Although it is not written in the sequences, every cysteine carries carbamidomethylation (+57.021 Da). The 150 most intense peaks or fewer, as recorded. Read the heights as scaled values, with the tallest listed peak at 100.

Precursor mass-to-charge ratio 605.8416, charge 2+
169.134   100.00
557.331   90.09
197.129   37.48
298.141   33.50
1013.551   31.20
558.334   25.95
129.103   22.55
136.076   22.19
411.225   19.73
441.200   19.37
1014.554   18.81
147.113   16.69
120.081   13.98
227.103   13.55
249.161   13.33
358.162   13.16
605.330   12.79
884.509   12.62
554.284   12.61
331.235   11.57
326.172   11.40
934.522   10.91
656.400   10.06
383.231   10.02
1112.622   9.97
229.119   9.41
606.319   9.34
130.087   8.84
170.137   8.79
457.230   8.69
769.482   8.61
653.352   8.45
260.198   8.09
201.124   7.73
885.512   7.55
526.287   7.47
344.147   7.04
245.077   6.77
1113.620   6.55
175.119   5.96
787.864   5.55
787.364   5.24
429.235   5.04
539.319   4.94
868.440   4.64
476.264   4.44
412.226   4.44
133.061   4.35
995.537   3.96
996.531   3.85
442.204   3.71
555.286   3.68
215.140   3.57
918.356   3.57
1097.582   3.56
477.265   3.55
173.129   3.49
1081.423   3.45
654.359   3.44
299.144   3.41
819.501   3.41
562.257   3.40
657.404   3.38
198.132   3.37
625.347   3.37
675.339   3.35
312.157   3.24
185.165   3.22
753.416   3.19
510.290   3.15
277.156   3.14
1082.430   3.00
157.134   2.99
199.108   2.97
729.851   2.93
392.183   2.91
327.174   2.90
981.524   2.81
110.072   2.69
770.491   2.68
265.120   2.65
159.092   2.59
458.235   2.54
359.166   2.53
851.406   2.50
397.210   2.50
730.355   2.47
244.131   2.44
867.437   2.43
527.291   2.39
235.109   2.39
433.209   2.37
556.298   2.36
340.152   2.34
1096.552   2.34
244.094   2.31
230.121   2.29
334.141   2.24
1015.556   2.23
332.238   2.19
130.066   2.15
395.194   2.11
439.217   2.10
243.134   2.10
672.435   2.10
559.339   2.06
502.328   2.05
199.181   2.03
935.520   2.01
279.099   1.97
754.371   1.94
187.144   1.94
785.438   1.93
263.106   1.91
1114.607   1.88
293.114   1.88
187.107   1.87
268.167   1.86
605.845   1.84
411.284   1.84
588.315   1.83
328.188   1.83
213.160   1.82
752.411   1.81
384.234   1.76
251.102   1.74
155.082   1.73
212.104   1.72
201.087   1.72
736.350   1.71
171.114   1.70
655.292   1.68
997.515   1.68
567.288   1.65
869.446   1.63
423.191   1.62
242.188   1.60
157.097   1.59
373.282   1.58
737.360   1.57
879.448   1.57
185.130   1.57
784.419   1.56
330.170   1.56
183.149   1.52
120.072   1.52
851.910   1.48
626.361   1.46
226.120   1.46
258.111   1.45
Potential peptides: no confident match
Neutral mass: 1209.669 Da

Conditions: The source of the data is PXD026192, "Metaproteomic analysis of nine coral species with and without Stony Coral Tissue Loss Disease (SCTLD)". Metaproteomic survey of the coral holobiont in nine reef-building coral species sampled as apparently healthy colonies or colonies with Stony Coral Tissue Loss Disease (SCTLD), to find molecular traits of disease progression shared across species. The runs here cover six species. Sample details: organism: Pseudodiploria clivosa; material: coral nubbin (tissue with skeleton). Digested with trypsin. Acquired on Orbitrap Fusion Lumos.